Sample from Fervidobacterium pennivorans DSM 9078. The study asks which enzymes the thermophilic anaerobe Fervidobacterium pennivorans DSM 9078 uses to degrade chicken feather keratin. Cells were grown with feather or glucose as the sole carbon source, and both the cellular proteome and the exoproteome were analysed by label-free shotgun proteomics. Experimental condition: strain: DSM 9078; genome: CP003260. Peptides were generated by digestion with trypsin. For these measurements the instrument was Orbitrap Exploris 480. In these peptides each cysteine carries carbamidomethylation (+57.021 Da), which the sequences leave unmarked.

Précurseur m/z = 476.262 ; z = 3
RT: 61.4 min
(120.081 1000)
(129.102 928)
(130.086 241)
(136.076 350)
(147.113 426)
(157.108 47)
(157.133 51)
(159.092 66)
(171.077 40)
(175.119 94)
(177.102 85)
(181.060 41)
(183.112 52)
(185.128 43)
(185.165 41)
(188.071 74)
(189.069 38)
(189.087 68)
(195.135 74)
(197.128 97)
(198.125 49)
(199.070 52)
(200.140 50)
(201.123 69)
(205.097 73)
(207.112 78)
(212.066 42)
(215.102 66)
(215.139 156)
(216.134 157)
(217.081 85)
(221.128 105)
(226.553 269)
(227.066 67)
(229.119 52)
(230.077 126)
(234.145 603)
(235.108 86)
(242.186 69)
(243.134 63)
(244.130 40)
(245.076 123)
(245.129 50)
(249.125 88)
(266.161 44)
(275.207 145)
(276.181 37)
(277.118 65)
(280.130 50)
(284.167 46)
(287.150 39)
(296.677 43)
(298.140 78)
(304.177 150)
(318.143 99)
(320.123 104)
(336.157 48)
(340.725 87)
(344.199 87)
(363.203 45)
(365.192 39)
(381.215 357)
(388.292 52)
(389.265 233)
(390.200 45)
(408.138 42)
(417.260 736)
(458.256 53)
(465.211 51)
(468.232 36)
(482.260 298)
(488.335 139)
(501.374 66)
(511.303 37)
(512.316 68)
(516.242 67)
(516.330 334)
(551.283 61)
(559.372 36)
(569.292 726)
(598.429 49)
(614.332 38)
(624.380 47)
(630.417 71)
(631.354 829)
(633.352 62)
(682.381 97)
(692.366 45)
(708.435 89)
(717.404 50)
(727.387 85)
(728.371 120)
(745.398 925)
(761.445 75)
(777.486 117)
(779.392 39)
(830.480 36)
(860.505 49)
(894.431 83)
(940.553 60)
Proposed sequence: RFIVDNLSTFSK [99%]
PTMs: none
Calculated monoisotopic mass: 1425.7616 Da
Matched intensity: 69%
Bond coverage: 10 of 11
From protein: Oligoendopeptidase, pepF/M3 family (Ferpe_1906, H9UEL2)
Residues: 312-323
Taxon: Fervidobacterium pennivorans
Observed mass: 1425.764 Da
Assigned peaks: {"y1": 147.113, "y2": 234.145, "y3": 381.215, "y4": 482.260, "y5": 569.292, "y6": 682.381, "b2": 304.177, "b3": 417.260, "b4": 516.330, "b5": 631.354, "b6": 745.398, "y1-H2O": 129.102, "y1-NH3": 130.086, "y2-H2O": 216.134, "y3-H2O": 363.203, "y5-H2O": 551.283, "y7-NH3": 779.392, "y7-NH3^2": 390.200, "b2-NH3": 287.150, "b5-NH3": 614.332, "b6-H2O": 727.387, "b6-NH3": 728.371, "a2": 276.181, "a3": 389.265, "a4": 488.335, "a6": 717.404, "int ST-H2O": 171.077, "int LS-H2O": 183.112, "int ST": 189.087, "int LS": 201.123, "int FS-CO": 207.112, "int VD": 215.102, "int TF-CO": 221.128, "int DN": 230.077, "int FS": 235.108, "int TF": 249.125, "int STF-H2O": 318.143, "int STF": 336.157, "imm(F)": 120.081}